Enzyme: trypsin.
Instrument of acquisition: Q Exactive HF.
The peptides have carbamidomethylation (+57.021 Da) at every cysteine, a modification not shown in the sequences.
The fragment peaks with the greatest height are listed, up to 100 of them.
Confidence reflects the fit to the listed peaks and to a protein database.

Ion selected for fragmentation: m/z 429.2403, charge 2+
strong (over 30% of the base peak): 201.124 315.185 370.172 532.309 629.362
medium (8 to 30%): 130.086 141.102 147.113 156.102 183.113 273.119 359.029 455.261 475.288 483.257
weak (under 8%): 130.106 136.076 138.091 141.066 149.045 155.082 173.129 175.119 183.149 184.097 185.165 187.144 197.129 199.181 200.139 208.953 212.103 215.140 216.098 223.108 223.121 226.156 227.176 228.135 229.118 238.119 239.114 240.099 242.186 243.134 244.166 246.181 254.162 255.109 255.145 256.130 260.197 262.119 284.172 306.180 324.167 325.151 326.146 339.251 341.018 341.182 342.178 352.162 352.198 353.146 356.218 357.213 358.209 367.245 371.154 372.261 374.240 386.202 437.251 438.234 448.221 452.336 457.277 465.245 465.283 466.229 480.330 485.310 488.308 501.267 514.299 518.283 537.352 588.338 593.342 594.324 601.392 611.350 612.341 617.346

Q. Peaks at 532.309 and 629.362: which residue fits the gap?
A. The spacing of 97.053 matches proline (P), whose residue mass is 97.053.

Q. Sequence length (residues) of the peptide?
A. It has 8 residues.

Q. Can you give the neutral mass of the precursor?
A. 856.466 Da. Working: subtract the proton mass 1.00728 from the m/z, then multiply by 2.

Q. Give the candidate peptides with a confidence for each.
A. DLPGTNIK
Certainty: very high

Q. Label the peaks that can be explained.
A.
147.113 → y1
260.197 → y2
374.240 → y3
475.288 → y4
532.309 → y5
629.362 → y6
315.185 → y6^2+
229.118 → b2
130.086 → y1-17
242.186 → y2-18
357.213 → y3-17
457.277 → y4-18
514.299 → y5-18
611.350 → y6-18
612.341 → y6-17
306.180 → y6-18^2+
466.229 → b5-18
201.124 → a2
155.082 → internal PG
200.139 → internal NI-28
216.098 → internal TN
228.135 → internal NI
238.119 → internal PGT-18
255.109 → internal GTN-18
256.130 → internal PGT
273.119 → internal GTN
370.172 → internal PGTN
386.202 → internal GTNI
483.257 → internal PGTNI

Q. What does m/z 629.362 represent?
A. m/z 629.362 = y6; the last 6 residues (PGTNIK), charge 1+.

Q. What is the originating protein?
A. Cysteine synthase (KK1_018812, A0A151TB03), residues 26 to 33.

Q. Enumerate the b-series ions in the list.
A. b2.